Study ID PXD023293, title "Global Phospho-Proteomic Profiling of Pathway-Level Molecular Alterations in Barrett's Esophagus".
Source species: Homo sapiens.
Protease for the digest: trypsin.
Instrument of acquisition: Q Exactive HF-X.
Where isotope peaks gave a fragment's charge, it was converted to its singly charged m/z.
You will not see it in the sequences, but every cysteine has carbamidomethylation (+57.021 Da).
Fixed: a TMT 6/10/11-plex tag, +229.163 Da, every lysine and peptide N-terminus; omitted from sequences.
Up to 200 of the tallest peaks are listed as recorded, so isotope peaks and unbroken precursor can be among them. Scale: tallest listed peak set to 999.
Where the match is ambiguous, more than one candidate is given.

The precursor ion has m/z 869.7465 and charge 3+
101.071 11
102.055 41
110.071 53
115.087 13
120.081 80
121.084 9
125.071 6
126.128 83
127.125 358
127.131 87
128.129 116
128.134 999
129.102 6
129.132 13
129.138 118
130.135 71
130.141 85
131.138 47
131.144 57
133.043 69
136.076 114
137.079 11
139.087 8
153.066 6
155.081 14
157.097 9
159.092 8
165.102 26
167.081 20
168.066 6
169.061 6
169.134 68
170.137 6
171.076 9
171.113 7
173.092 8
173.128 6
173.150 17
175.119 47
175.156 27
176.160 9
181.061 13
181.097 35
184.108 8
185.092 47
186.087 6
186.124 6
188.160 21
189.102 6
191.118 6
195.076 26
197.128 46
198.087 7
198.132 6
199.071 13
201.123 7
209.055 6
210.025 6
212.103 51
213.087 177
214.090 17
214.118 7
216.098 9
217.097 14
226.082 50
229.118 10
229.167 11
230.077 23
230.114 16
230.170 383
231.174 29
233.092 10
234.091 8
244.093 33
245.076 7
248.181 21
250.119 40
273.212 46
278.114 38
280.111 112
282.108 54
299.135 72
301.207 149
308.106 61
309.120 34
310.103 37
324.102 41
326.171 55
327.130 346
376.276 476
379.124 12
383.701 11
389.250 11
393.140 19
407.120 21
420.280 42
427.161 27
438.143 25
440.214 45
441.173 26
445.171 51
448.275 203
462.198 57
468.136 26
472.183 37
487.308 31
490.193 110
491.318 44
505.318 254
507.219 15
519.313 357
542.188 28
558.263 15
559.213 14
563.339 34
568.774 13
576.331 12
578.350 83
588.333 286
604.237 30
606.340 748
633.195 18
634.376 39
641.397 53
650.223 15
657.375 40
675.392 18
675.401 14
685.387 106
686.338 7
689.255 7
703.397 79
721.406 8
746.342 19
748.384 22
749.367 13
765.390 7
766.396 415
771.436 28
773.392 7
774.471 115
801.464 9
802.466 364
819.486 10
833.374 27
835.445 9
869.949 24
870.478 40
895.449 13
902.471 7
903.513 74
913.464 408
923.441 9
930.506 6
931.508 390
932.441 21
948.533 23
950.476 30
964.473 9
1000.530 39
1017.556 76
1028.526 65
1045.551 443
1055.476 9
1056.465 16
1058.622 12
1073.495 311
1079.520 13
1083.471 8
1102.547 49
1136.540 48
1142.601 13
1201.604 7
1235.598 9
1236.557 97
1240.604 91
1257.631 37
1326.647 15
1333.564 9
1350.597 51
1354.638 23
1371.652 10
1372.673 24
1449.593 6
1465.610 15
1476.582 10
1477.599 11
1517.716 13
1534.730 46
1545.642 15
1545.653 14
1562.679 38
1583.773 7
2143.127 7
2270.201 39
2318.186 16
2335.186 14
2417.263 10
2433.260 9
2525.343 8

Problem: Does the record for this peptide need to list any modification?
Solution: No modification to report.

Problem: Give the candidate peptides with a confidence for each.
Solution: AFASPVENPDNYCFCTEK [99%]

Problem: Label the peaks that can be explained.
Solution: 376.276 [y1], 505.318 [y2], 766.396 [y4], 383.701 [y4++], 913.464 [y5], 1073.495 [y6], 1236.557 [y7], 1350.597 [y8], 1562.679 [y10], 301.207 [b1], 448.275 [b2], 519.313 [b3], 606.340 [b4], 703.397 [b5], 802.466 [b6], 931.508 [b7], 1045.551 [b8], 1142.601 [b9], 1257.631 [b10], 1534.730 [b12], 487.308 [y2-H2O], 748.384 [y4-H2O], 749.367 [y4-NH3], 895.449 [y5-H2O], 1055.476 [y6-H2O], 1056.465 [y6-NH3], 1333.564 [y8-NH3], 1545.653 [y10-NH3], 588.333 [b4-H2O], 685.387 [b5-H2O], 1028.526 [b8-NH3], 1240.604 [b10-NH3], 1354.638 [b11-NH3], 1517.716 [b12-NH3], 273.212 [a1], 420.280 [a2], 491.318 [a3], 578.350 [a4], 675.401 [a5], 774.471 [a6], 903.513 [a7], 1017.556 [a8], 157.097 [SP-CO internal], 167.081 [SP-H2O internal], 169.134 [PV-CO internal], 184.108 [NP-CO internal], 185.092 [SP internal], 197.128 [PV internal], 201.123 [VE-CO internal], 212.103 [NP internal], 213.087 [PD internal], 216.098 [EN-CO internal], 226.082 [EN-H2O internal], 229.118 [VE internal], 230.077 [DN internal], 244.093 [EN internal], 250.119 [NY-CO internal], 278.114 [NY internal], 280.111 [CF-CO internal], 308.106 [CF internal], 324.102 [YC internal], 326.171 [PVE internal], 327.130 [NPD internal], 393.140 [DNY internal], 438.143 [NYC internal], 440.214 [PVEN internal], 441.173 [NPDN internal], 468.136 [CFC internal], 490.193 [PDNY internal], 650.223 [PDNYC internal], 102.055 [E immonium], 120.081 [F immonium], 133.043 [C(cam) immonium], 136.076 [Y immonium], 230.170 [intact tag], 126.128 [tag reporter], 127.125 [tag reporter], 127.131 [tag reporter], 128.129 [tag reporter], 128.134 [tag reporter], 129.132 [tag reporter], 129.138 [tag reporter], 130.135 [tag reporter], 130.141 [tag reporter], 131.138 [tag reporter], 131.144 [tag reporter], 121.084 [F immonium isotope], 137.079 [Y immonium isotope], 170.137 [PV-CO internal isotope], 198.132 [PV internal isotope], 214.090 [PD internal isotope], 231.174 [intact tag isotope]

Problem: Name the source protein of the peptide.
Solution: Platelet glycoprotein 4 (CD36, P16671), residues 299 to 316.

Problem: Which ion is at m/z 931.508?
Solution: The peak at m/z 931.508 is the ion b7, which here means the first 7 residues (AFASPVE), charge 1+.

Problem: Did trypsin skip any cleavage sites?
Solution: Zero.

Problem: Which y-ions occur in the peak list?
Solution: y1, y2, y4, y5, y6, y7, y8 and y10.